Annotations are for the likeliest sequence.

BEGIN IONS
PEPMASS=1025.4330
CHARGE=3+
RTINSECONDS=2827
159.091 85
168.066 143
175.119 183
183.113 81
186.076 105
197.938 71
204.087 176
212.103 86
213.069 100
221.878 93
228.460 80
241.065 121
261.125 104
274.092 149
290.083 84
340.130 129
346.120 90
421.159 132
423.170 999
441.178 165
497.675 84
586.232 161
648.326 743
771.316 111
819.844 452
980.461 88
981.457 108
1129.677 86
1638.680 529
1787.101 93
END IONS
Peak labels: b4-H2O = 423.170, y5 = 648.326, y13 = 1638.680, y13++ = 819.844, y1 = 175.119, b4 = 441.178, b5-H2O = 586.232, internal C[Carbamidomethyl]LM[Oxidation] = 421.159, b3 = 340.130, b2 = 241.065, y12++ = 771.316, internal LM[Oxidation] = 261.125, a2 = 213.069, internal GQC[Carbamidomethyl] = 346.120, internal NP = 212.103
Best match: C[Pyro-carbamidomethyl]PVTYGQC[Carbamidomethyl]LM[Oxidation]LNPPNFC[Carbamidomethyl]EMDGQC[Carbamidomethyl]KR (0.40); else anything else (0.60)
Neutral mass: 3073.277 Da

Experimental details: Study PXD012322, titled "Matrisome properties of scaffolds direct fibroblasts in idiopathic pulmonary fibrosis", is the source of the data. Material from Homo sapiens was analysed. Sample conditions: clinical group: healthy. Digestion enzyme: trypsin. Instrument: Q Exactive, HCD.